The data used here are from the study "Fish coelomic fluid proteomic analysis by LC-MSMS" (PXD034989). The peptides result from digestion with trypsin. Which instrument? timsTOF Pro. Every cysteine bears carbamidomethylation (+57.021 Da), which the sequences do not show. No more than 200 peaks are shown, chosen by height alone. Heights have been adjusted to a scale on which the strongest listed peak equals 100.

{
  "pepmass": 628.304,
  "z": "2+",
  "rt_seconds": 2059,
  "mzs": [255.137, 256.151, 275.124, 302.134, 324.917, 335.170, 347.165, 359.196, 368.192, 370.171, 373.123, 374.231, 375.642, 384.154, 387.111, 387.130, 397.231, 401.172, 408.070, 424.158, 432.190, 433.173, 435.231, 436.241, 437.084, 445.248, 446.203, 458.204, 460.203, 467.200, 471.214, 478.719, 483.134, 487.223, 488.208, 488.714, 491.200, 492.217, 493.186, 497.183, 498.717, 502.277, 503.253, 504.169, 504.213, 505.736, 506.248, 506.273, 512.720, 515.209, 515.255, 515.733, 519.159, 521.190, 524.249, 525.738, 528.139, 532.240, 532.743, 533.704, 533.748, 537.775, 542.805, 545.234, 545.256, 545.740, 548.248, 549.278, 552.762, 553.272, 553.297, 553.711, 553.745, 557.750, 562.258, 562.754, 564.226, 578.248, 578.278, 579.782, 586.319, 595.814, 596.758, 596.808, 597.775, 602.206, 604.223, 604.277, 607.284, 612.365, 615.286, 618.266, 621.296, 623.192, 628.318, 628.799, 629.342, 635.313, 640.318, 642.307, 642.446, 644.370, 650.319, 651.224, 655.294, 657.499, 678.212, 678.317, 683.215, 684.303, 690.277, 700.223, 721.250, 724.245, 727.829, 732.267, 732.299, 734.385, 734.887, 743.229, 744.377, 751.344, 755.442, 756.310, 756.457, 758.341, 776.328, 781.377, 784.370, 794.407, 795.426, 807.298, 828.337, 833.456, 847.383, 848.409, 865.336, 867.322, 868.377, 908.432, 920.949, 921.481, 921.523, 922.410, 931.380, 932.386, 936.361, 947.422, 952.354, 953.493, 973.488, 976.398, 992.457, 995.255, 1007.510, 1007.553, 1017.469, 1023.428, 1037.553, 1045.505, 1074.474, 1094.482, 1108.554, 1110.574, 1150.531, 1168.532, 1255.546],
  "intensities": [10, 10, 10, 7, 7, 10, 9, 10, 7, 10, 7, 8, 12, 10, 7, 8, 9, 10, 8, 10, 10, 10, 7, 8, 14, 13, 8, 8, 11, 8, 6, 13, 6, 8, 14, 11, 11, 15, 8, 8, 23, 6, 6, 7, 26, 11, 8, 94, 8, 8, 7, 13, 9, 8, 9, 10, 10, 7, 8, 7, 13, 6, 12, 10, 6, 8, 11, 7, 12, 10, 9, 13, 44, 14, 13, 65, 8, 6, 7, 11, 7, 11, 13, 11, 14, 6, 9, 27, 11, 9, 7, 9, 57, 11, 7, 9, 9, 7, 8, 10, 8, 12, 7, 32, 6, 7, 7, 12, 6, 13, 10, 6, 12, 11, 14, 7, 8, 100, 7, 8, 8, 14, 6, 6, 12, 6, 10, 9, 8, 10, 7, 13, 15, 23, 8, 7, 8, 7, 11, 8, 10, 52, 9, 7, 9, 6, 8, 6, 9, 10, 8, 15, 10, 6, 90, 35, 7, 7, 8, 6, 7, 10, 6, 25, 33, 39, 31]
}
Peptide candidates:
- M(+15.99)TSSVIDAYPR	0.99
Formula: C53H86N14O19S; Monoisotopic mass: 1254.5914 Da; Bonds covered: 7 of 10; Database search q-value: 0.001; Precursor neutral mass: 1254.593 Da
Annotated peaks: 435.23 y3; 504.21 b5-H2O; 506.27 y4; 604.28 y5-NH3; 621.30 y5; 635.31 b6; 734.39 y6; 833.46 y7; 1007.51 y9; 1108.55 y10